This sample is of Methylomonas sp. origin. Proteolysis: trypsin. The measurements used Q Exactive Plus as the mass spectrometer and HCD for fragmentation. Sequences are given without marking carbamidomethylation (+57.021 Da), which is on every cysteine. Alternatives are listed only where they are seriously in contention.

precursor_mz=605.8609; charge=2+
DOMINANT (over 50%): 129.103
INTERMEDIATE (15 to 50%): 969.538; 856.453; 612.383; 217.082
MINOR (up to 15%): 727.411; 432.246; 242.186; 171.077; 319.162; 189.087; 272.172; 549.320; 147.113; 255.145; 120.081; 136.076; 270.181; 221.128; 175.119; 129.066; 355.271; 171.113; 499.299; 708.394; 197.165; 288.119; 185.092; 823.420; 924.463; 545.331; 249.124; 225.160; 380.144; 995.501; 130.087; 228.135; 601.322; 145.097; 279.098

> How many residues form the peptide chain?
Its length is 10 residues.

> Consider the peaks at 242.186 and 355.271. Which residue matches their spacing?
The observed gap, 113.085, agrees with the residue mass of leucine or isoleucine (L/I), 113.084.

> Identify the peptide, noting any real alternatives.
LKLEDLNLPR 99%

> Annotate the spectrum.
175.12 y1
225.16 b2-NH3
242.19 b2
255.15 y2-NH3
272.17 y2
355.27 b3
499.30 y4
549.32 y9(2+)
612.38 y5
727.41 y6
856.45 y7
969.54 y8